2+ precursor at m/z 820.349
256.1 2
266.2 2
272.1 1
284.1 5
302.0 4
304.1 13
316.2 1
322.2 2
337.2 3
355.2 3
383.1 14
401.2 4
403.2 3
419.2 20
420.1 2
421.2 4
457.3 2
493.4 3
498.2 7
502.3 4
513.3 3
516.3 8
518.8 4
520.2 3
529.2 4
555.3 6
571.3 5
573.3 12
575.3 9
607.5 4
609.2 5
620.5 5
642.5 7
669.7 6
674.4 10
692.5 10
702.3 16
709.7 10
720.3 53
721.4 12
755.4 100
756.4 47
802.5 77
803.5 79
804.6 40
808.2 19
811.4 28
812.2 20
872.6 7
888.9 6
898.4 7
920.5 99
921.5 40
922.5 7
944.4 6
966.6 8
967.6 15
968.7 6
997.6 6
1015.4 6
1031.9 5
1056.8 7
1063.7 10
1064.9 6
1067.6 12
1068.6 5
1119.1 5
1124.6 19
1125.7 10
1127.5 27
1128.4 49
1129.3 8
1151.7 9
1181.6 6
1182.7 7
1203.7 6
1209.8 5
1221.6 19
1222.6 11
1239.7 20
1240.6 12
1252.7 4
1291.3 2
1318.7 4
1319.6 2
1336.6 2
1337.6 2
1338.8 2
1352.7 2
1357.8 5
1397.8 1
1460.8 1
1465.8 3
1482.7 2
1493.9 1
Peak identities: y2 +ER 304.1; y3 +D 419.2; y5 +GV 575.3; y8 +TPM(+15.99) 920.5; y9 +F 1067.6; y10 +G 1124.6; y11 +D 1239.7; y12 +V 1338.8; b3 +(+42.01)-DGS 302.0; b5 +VD 516.3; b6 +G 573.3; b7 +F 720.3; b12 1221.6; b13 +D 1336.6; b3-H2O 284.1; b4-H2O 383.1; b5-H2O 498.2; b6-H2O 555.3; b7-H2O 702.3; b12-H2O 1203.7; b13-H2O 1318.7; precursor-H2O(2+) 811.4; y3 isotope 420.1; b7 isotope 721.4; y8 isotope 921.5; y9 isotope 1068.6; y10 isotope 1125.7; y11 isotope 1240.6; b13 isotope 1337.6
Match: (+42.01)-DGSVDGFTPM(+15.99)GVDER [more likely than not]

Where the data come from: Source species: Arabidopsis thaliana. enzyme=trypsin. Spectra were acquired on LTQ Orbitrap Velos. Fragment tolerance: 0.5 m/z.